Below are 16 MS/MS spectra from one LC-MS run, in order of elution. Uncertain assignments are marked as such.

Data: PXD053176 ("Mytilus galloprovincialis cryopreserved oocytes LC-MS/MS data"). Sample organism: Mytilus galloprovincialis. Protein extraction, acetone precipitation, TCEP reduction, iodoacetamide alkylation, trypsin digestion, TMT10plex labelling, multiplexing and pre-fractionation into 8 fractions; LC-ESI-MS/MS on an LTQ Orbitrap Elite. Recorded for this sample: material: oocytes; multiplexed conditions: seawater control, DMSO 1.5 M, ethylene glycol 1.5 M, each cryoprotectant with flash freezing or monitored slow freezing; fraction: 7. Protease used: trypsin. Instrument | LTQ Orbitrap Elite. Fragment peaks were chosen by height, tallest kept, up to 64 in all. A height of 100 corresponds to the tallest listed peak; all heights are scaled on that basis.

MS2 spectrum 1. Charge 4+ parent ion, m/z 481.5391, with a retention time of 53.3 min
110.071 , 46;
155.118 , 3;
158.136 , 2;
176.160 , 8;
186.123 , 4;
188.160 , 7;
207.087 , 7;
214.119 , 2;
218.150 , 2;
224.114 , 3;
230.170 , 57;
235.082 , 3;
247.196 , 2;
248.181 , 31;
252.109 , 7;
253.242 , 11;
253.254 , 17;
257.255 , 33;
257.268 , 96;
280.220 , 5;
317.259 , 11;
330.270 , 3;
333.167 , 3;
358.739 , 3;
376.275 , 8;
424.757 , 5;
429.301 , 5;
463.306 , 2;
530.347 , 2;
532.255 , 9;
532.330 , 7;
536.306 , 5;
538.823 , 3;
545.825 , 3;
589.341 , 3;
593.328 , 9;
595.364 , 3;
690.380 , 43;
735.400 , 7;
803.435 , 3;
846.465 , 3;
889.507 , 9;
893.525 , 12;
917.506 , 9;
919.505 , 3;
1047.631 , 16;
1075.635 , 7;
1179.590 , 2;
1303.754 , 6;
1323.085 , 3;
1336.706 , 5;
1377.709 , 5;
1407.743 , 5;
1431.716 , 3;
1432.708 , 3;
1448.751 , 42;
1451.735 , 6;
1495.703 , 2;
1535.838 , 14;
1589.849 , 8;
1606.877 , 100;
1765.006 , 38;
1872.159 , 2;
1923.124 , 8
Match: [+229.1629]-K[+229.1629]EC[+57.0215]K[+229.1629]PGC[+57.0215]K[+229.1629]
Conf.: probable
Chemical formula: C72[13C]16H151N17[15N]4O21S2
Theoretical neutral mass: 1922.1253 Da
Explained intensity: 19%
Marked peaks: 230.170: tag ion, 690.380: y4, 1047.631: y5, 593.328: y3, 1923.124: prec, 376.275: y1, 1336.706: y7, 536.306: y2, 358.739: b2²⁺

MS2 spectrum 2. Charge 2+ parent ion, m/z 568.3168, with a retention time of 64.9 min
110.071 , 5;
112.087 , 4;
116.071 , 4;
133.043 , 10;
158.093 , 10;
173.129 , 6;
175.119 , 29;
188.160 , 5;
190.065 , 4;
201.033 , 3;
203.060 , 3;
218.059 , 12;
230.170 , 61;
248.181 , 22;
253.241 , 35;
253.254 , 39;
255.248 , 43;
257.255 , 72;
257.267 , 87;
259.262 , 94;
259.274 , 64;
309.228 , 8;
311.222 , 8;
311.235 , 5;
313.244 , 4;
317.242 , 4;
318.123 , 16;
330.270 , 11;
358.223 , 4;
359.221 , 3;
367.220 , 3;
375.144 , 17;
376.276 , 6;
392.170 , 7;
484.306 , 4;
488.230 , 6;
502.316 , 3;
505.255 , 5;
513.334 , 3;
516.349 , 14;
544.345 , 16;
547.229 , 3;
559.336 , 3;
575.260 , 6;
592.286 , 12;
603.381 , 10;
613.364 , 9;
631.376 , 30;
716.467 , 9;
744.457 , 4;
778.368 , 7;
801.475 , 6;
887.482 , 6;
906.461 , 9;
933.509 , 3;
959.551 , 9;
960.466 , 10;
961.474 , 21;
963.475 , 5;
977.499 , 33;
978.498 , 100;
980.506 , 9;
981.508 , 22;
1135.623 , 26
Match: K[+229.1629]WSLGC[+57.0215]R
Conf.: probable
Next best: [+229.1629]-KWSLGC[+57.0215]R [outside chance]
Positional isomers that this scan does not fully resolve.
Chemical formula: C47[13C]4H83N14[15N]O12S
Theoretical neutral mass: 1134.6171 Da
Explained intensity: 29%
Marked peaks for the leading candidate: 230.170: tag ion, 631.376: b3, 175.119: y1, 1135.623: prec, 375.144: y3-NH3, 544.345: b2, 318.123: y2-NH3, 516.349: a2, 592.286: y5, 330.270: a1, 158.093: y1-NH3, 603.381: a3, 133.043: imm. C(cam), 613.364: b3-H2O, 716.467: a4, 392.170: y3, 778.368: y6, 801.475: b5, 488.230: y4-NH3, 575.260: y5-NH3, 505.255: y4, 112.087: imm. R-NH3, 744.457: b4

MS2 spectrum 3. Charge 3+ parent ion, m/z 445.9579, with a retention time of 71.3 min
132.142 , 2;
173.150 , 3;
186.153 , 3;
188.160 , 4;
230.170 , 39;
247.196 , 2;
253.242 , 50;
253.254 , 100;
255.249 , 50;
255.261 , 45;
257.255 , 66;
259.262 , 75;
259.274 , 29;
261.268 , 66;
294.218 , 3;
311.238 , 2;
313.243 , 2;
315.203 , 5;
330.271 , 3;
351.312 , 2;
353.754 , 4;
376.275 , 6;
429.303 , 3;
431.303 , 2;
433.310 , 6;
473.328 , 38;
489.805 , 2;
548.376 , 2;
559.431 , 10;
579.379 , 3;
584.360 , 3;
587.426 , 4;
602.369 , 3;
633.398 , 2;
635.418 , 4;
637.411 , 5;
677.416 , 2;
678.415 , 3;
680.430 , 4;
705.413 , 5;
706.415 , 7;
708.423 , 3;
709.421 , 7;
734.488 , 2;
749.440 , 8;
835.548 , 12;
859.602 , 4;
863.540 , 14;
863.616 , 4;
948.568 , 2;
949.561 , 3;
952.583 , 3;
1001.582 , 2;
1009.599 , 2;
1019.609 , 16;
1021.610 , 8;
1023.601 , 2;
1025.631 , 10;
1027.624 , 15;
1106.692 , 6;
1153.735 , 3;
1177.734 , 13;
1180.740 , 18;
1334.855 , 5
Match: none found

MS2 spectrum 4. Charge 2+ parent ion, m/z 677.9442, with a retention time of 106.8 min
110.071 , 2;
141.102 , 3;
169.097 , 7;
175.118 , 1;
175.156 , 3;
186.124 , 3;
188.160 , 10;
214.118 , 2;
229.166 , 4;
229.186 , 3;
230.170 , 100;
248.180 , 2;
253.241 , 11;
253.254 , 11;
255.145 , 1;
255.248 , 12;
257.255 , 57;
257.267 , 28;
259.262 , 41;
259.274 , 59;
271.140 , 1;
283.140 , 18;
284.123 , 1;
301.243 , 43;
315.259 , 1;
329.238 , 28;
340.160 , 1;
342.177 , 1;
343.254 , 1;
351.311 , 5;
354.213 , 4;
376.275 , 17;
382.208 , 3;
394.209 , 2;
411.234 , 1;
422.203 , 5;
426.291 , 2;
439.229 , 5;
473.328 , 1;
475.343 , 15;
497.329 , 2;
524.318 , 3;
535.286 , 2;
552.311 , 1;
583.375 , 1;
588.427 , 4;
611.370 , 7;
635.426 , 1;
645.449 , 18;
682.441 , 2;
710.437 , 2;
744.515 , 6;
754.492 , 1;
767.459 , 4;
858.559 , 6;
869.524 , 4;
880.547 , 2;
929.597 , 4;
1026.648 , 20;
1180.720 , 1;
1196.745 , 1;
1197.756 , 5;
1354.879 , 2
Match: [+229.1629]-VPANVGLVK[+229.1629]
Conf.: favoured
Marked peaks: 230.170: tag ion, 301.243: a1, 329.238: b1, 1026.648: y8, 645.449: y4, 283.140: internal-PAN, 376.275: y1, 475.343: y2, 611.370: b4, 858.559: y6, 744.515: y5, 439.229: internal-PANVG, 588.427: y3, 929.597: y7, 767.459: b6, 382.208: internal-PANV, 1354.879: prec, 880.547: b7, 497.329: b3, 426.291: b2, 710.437: b5, 682.441: a5, 552.311: internal-PANVGL, 271.140: internal-NVG, 583.375: a4, 342.177: internal-ANVG

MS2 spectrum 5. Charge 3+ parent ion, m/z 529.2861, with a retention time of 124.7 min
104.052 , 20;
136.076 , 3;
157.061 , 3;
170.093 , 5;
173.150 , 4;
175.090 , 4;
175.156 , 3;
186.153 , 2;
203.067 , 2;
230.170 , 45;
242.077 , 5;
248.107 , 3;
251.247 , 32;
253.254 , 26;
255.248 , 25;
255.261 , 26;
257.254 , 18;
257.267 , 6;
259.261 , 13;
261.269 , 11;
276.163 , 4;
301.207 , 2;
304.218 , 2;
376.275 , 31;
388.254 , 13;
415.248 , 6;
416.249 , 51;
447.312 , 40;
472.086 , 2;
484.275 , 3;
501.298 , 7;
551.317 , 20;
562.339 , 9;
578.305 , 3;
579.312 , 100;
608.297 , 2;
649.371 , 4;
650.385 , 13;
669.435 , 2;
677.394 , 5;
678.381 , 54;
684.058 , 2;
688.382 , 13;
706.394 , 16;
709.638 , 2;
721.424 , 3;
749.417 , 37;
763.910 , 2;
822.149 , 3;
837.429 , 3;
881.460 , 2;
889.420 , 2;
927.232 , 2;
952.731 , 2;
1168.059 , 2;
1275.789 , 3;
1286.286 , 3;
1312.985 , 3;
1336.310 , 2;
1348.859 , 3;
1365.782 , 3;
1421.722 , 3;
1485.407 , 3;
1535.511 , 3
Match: [+229.1629]-WYVAMGSDAK[+229.1629]
Conf.: favoured
Marked peaks: 579.312: b2, 678.381: b3, 416.249: b1, 230.170: tag ion, 447.312: y2, 749.417: b4, 376.275: y1, 551.317: a2, 104.052: imm. M, 706.394: y5, 688.382: y5-H2O, 650.385: a3, 388.254: a1, 562.339: y3, 649.371: y4, 136.076: imm. Y, 837.429: y6, 721.424: a4, 203.067: internal-SD

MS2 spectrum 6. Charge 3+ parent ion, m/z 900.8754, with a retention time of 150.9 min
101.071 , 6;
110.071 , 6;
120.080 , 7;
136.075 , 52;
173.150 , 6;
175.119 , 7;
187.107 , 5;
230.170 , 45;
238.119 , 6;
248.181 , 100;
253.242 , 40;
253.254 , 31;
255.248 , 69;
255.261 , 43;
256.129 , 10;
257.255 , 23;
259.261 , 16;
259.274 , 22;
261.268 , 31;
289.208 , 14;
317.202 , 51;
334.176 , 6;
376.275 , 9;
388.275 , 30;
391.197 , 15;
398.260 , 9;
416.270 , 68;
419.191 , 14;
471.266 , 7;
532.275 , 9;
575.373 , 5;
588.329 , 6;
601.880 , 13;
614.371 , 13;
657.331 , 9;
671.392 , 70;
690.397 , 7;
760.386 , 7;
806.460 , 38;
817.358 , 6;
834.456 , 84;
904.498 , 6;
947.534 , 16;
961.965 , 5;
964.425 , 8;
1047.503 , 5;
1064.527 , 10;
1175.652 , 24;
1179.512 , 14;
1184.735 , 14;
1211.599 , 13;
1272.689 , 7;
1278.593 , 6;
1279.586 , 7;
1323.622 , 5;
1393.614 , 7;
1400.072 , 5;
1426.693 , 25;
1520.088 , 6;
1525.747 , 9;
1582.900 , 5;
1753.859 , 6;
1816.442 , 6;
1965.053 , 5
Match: [+229.1629]-K[+229.1629]ISSIQSIIPALETAN[+0.9840]QAK[+229.1629]
Conf.: outside chance
Marked peaks: 230.170: tag ion, 1175.652: y9, 1184.735: b7-H2O, 601.880: b7²⁺, 376.275: y1, 1272.689: y10, 690.397: y4, 101.071: imm. Q, 588.329: y9²⁺, 575.373: y3

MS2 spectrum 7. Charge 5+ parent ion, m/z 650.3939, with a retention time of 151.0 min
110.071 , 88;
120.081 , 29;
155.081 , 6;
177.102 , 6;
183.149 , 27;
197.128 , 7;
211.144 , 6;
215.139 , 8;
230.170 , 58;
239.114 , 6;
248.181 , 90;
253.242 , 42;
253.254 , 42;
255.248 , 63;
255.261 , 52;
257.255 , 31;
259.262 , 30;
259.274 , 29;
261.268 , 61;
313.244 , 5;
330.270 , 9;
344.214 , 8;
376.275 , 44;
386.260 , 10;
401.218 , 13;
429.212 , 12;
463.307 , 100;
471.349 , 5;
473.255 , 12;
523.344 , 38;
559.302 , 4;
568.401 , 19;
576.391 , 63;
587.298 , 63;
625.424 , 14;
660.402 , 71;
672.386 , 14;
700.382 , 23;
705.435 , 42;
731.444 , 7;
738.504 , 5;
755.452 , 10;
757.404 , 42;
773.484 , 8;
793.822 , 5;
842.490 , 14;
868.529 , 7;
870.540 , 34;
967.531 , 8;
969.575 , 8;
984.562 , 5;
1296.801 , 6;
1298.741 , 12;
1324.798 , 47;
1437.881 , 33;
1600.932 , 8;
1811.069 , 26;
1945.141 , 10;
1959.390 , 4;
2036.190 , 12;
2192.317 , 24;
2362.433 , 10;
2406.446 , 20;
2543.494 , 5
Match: [+229.1629]-ARNEGGLGPIK[+229.1629]IPLLSDITHEISK[+229.1629] at M+2
Conf.: probable
Chemical formula: C137[13C]12H252N35[15N]3O41
Theoretical neutral mass: 3244.9116 Da
Explained intensity: 32%
Marked peaks: 463.307: y2, 110.071: imm. H, 576.391: y3, 230.170: tag ion, 376.275: y1, 757.404: b5, 705.435: y4, 700.382: b4, 568.401: internal-PIK[+229.1629], 625.424: internal-GPIK[+229.1629], 842.490: y5, 344.214: y4-H2O²⁺

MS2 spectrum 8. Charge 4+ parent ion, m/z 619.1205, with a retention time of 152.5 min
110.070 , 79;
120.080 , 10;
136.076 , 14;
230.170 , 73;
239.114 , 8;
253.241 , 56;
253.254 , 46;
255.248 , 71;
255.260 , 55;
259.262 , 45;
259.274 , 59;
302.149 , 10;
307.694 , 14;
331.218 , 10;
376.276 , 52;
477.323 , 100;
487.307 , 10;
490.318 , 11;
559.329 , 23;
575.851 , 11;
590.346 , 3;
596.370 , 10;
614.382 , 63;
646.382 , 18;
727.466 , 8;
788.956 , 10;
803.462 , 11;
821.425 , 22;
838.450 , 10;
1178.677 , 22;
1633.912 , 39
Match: [+229.1629]-TLDFDK[+229.1629]LLGN[+0.9840]GIIHTK[+229.1629]
Conf.: probable
Chemical formula: C105[13C]12H192N23[15N]3O31
Theoretical neutral mass: 2472.4560 Da
Explained intensity: 58%
Marked peaks: 477.323: y2, 110.070: imm. H, 230.170: tag ion, 614.382: y3, 376.276: y1, 1633.912: b11, 559.329: b3, 1178.677: b6, 821.425: b5, 646.382: b7²⁺, 307.694: y3²⁺, 788.956: b10²⁺, 331.218: b1, 596.370: y3-H2O, 120.080: imm. F, 727.466: y4, 239.114: internal-HT

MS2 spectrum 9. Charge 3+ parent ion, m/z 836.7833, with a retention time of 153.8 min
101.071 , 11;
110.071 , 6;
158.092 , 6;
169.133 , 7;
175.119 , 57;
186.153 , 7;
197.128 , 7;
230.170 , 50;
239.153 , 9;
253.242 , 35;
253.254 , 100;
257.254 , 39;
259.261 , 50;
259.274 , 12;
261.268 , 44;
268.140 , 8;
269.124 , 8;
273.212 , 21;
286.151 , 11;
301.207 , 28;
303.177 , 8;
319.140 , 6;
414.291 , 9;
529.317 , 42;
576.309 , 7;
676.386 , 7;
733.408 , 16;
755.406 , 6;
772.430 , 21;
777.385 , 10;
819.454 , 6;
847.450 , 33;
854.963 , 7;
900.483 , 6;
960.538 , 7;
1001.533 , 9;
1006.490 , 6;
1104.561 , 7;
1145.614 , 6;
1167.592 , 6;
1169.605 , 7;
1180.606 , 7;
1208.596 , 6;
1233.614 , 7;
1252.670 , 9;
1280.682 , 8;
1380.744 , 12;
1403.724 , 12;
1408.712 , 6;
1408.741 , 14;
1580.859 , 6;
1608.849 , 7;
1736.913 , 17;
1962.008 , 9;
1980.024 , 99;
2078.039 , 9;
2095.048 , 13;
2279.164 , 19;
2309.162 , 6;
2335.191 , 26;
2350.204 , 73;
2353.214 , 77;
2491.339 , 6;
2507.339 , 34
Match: unknown

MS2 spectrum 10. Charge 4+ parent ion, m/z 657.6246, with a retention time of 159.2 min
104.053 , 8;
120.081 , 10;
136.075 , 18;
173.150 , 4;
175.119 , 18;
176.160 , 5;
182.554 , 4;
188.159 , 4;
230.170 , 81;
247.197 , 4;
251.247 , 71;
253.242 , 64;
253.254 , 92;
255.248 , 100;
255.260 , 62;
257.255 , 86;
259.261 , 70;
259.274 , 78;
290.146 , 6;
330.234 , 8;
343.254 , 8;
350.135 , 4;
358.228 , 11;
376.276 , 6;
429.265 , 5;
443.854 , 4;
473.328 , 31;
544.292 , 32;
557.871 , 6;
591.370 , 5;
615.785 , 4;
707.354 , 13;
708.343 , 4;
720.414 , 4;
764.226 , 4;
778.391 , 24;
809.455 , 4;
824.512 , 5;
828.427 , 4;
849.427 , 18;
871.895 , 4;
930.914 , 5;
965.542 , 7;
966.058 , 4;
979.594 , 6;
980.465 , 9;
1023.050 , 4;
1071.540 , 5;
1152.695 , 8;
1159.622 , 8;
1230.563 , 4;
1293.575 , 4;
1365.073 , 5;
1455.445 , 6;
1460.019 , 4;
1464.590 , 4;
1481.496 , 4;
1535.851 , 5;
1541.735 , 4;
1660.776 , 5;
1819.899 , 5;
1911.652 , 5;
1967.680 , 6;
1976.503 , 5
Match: [+229.1629]-QADYAAMVELAVGAGVK[+229.1629]PK[+229.1629] plus a sodium ion in place of a proton (+21.982 Da), site not determined
Conf.: probable
Marked peaks: 230.170: tag ion, 544.292: b3, 473.328: y2, 778.391: b5, 849.427: b6, 136.075: imm. Y, 707.354: b4, 358.228: b1, 980.465: b7, 330.234: a1, 104.053: imm. M, 376.276: y1, 557.871: y7²⁺, 429.265: b2, 824.512: y12²⁺, 1230.563: b9

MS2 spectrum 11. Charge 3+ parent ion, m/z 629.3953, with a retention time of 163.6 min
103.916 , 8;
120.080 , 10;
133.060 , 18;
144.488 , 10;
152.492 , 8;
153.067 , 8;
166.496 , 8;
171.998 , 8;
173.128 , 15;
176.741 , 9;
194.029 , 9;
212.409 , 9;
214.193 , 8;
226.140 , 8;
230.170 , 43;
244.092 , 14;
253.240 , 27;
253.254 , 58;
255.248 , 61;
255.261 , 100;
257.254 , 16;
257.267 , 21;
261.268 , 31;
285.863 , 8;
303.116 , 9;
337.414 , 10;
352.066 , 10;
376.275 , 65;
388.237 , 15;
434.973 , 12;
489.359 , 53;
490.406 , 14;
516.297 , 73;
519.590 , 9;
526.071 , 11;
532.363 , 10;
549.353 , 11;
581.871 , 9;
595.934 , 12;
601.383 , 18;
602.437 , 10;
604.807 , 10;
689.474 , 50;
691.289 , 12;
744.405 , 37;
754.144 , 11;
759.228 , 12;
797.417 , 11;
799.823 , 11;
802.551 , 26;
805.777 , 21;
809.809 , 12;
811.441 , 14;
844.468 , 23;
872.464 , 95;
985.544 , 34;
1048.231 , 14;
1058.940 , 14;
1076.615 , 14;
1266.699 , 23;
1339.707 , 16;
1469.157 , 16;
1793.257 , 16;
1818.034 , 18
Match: [+229.1629]-GTQLN[+0.9840]QIVISILK[+229.1629]
Conf.: secure
Chemical formula: C80[13C]8H154N18[15N]2O24
Theoretical neutral mass: 1885.1654 Da
Explained intensity: 38%
Marked peaks: 872.464: b6, 516.297: b3, 376.275: y1, 489.359: y2, 689.474: y4, 230.170: tag ion, 744.405: b5, 985.544: b7, 802.551: y5, 844.468: a6, 388.237: b2, 602.437: y3

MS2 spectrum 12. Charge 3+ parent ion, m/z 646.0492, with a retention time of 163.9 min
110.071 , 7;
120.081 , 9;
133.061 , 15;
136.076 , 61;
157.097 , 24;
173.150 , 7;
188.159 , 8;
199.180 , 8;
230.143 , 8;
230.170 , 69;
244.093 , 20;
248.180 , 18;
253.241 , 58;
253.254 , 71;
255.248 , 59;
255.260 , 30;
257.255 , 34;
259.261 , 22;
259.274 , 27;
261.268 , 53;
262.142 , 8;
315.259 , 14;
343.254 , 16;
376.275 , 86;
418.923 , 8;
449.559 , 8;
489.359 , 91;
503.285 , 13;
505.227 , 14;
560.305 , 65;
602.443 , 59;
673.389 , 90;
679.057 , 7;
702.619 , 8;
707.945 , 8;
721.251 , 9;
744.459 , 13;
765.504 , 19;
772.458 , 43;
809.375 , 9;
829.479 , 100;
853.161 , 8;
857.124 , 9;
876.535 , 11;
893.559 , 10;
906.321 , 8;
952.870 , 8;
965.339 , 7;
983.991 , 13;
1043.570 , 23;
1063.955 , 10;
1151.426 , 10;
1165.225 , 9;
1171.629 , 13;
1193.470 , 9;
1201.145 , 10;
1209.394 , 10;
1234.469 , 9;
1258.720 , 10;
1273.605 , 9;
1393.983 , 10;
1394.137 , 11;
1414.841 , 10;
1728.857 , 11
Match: [+229.1629]-IC[+57.0215]GLVGVDQYLIK[+229.1629]
Conf.: secure
Chemical formula: C83[13C]8H152N18[15N]2O23S
Theoretical neutral mass: 1935.1269 Da
Explained intensity: 55%
Marked peaks: 829.479: b6, 489.359: y2, 673.389: b4, 376.275: y1, 230.170: tag ion, 560.305: b3, 136.076: imm. Y, 602.443: y3, 772.458: b5, 157.097: internal-VG, 1043.570: b8, 244.093: internal-DQ, 765.504: y4, 343.254: b1, 315.259: a1, 744.459: a5, 503.285: b2, 1171.629: b9, 876.535: y5-NH3, 893.559: y5

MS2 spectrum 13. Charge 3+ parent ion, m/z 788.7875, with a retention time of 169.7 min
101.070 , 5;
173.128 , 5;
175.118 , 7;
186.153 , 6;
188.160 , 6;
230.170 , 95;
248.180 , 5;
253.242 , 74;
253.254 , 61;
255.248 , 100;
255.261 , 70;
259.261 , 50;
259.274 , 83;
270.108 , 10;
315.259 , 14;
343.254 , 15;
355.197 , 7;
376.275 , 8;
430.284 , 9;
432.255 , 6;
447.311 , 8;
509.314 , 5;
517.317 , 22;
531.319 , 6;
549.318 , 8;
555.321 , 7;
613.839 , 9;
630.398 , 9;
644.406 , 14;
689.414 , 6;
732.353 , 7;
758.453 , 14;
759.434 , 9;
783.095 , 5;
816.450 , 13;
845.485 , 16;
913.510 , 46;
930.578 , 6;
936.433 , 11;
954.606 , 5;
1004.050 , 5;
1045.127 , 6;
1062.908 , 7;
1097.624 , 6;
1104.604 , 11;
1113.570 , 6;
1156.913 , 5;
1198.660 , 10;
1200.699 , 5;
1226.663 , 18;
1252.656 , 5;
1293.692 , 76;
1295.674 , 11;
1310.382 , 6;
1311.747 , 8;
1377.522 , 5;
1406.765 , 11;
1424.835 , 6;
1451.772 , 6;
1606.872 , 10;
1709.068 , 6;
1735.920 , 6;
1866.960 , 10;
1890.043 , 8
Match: [+229.1629]-ISSIQSIIPALETANQAK[+229.1629] + a sodium ion in place of a proton (+21.982 Da) (site open)
Conf.: probable
Marked peaks: 230.170: tag ion, 1293.692: y10, 517.317: b3, 845.485: b6, 343.254: b1, 758.453: b5, 315.259: a1, 1406.765: y11, 1606.872: y13, 630.398: b4, 430.284: b2, 376.275: y1, 447.311: y2, 689.414: y4, 101.070: imm. Q

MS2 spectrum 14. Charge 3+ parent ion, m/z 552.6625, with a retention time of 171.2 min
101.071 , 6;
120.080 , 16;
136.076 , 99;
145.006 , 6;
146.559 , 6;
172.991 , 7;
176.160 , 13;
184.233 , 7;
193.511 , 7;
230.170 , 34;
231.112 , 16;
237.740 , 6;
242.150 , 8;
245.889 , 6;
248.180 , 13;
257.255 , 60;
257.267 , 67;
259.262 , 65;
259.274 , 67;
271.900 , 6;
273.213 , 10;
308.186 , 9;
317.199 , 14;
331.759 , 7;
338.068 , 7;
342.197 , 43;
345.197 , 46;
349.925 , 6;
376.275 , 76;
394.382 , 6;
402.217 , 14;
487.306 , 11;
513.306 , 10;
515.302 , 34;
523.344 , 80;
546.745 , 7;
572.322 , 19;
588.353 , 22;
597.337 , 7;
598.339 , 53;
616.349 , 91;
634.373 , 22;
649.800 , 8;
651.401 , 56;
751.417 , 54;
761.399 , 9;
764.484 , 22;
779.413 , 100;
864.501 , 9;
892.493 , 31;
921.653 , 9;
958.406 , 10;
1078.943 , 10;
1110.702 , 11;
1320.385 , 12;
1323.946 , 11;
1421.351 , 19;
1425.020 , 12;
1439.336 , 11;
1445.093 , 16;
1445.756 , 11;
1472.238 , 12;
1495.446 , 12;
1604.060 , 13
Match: [+229.1629]-N[+0.9840]GLTYLIQFK[+229.1629]
Conf.: secure
Chemical formula: C73[13C]8H128N14[15N]2O20
Theoretical neutral mass: 1654.9700 Da
Explained intensity: 58%
Marked peaks: 779.413: b5, 136.076: imm. Y, 616.349: b4, 523.344: y2, 376.275: y1, 651.401: y3, 751.417: a5, 598.339: b4-H2O, 345.197: b1, 230.170: tag ion, 515.302: b3, 892.493: b6, 764.484: y4, 588.353: a4, 634.373: y3-NH3, 120.080: imm. F, 402.217: b2, 317.199: a1, 487.306: a3, 864.501: a6, 761.399: b5-H2O, 242.150: internal-IQ, 101.071: imm. Q

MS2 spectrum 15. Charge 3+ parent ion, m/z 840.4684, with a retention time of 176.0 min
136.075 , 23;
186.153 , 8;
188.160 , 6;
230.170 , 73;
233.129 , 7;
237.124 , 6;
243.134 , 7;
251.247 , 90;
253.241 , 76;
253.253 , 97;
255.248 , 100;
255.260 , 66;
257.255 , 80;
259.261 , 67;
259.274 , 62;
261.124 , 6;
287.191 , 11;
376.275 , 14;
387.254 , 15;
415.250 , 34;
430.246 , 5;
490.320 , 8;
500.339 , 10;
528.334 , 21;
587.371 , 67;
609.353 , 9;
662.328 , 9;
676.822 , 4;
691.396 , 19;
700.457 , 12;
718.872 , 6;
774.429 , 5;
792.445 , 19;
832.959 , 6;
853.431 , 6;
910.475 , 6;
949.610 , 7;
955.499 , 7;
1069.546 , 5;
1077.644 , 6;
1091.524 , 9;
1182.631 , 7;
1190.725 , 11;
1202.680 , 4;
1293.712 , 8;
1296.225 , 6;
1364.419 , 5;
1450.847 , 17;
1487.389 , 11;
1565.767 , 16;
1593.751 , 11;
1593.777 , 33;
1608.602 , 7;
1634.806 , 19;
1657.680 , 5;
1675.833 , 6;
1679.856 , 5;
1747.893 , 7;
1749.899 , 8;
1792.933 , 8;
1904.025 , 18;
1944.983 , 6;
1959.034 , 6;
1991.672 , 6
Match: [+229.1629]-GQLYTYNPYIEIIIPNK[+229.1629] and a sodium ion in place of a proton (+21.982 Da), position not fixed by the fragments
Conf.: probable
Marked peaks: 230.170: tag ion, 587.371: y3, 415.250: b2, 1593.777: b11, 136.075: imm. Y, 528.334: b3, 792.445: b5, 691.396: b4, 1450.847: y10, 387.254: a2, 376.275: y1, 700.457: y4, 1190.725: y8, 287.191: b1, 500.339: a3, 490.320: y2, 955.499: b6, 1077.644: y7, 774.429: b5-H2O, 1069.546: b7

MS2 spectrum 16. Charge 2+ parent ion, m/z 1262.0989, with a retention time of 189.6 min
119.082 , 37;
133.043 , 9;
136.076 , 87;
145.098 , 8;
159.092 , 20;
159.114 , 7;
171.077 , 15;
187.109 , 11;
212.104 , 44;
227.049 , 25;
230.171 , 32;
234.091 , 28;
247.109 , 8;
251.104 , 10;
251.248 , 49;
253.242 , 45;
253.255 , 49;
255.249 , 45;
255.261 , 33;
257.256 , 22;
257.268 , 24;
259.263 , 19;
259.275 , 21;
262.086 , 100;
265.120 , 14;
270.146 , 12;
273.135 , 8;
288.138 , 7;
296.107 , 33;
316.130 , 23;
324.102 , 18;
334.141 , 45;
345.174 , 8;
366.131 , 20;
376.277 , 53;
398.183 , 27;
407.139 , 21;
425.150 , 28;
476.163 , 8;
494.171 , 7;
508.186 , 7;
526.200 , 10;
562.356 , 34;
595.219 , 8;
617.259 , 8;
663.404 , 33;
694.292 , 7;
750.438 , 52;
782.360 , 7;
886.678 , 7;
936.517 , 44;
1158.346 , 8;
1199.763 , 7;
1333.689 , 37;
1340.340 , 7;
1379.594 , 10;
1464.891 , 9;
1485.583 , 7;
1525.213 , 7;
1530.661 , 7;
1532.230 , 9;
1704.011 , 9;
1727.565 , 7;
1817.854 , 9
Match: TC[+57.0215]YTSVSDYLPNWWSTWK[+229.1629]
Conf.: secure
Chemical formula: C115[13C]4H164N25[15N]O33S
Theoretical neutral mass: 2522.1779 Da
Explained intensity: 46%
Marked peaks: 262.086: b2, 136.076: imm. Y, 376.277: y1, 750.438: y4, 936.517: y5, 1333.689: y8, 562.356: y2, 663.404: y3, 230.171: tag ion, 425.150: b3, 234.091: a2, 398.183: internal-PNW, 407.139: b3-H2O, 366.131: internal-SDY, 159.092: imm. W, 526.200: b4, 133.043: imm. C(cam), 595.219: b5-H2O, 694.292: b6-H2O, 508.186: b4-H2O